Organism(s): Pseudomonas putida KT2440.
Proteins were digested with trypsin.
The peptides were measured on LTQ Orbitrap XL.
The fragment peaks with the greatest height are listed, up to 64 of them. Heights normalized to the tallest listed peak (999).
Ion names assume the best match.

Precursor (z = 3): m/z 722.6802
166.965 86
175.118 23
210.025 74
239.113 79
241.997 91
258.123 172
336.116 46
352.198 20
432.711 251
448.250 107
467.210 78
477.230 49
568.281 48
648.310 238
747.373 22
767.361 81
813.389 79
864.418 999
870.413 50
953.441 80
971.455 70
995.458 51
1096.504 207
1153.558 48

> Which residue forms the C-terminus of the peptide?
R = arginine.

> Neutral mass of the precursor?
2165.019 Da, i.e. (m/z − 1.00728) × 3.

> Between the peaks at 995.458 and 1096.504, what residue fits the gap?
A residue mass of 101.048, that of threonine (T), matches the observed gap of 101.046.

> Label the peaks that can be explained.
y1+ at 175.118; b2+ at 239.113; b3+ at 352.198; y8++ at 432.711; y4+ at 448.250; b10-H2O++ at 477.230; y7+ at 767.361; b8+ at 813.389; y8+ at 864.418; b9+ at 870.413; b10-H2O+ at 953.441; b10+ at 971.455; y9+ at 995.458; y10+ at 1096.504; b12-H2O+ at 1153.558

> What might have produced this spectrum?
{"THIADFGAGTVTMPGFDSSVR": 0.99}

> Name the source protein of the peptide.
Universal stress protein family (PP_3156, Q88I45), residues 196 to 216.